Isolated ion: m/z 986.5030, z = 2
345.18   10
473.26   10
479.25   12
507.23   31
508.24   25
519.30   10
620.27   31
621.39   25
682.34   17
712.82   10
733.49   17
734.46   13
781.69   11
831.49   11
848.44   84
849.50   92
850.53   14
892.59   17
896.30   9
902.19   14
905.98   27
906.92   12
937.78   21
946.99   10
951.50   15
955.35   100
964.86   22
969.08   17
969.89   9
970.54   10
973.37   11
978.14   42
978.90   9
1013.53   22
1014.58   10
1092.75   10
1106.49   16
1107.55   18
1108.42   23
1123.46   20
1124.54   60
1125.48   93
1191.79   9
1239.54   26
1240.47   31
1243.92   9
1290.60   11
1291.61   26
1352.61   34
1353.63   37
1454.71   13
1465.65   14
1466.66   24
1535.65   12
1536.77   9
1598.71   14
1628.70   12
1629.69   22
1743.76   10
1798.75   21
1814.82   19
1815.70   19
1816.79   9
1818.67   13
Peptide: [+229.1629]-NYILDQTNVYGSAQ[+0.9840]R (high, 85%)
PTMs: a TMT 6/10/11-plex tag on the N-terminus and deamidation on Q14; Precursor mass error: +0.7 ppm; Intensity explained: 27%; Backbone bonds with an ion: 7 of 14; Protein match: Heterogeneous nuclear ribonucleoprotein U-like protein 1 (HNRNPUL1, Q9BUJ2); Species: Homo sapiens; Observed mass: 1970.991 Da
Identified fragments: 479.25 [a2]; 507.23 [b2]; 519.30 [y5]; 620.27 [b3 or y11++]; 682.34 [y6]; 733.49 [b4 or y13++]; 831.49 [b5-NH3]; 848.44 [b5]; 1106.49 [y10-H2O]; 1124.54 [y10]; 1239.54 [y11]; 1290.60 [b9]; 1352.61 [y12]; 1465.65 [y13]; 1628.70 [y14]

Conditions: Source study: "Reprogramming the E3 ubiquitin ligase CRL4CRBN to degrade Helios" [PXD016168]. Origin (species): Homo sapiens. Sample details: run type: fraction series; strain: Jurkat; material: cells; health: T-cell acute lymphoblastic leukemia cell line; time: 4 hours; tmt channels: vehicle (DMSO) x3, ALV1 1 µM, ALV2 1 µM; fraction: 5. Enzymatic digestion was performed using trypsin. The instrument in this experiment was Orbitrap Fusion Lumos; ions were fragmented by CID. The fragment scans are low resolution (about ±0.5 m/z).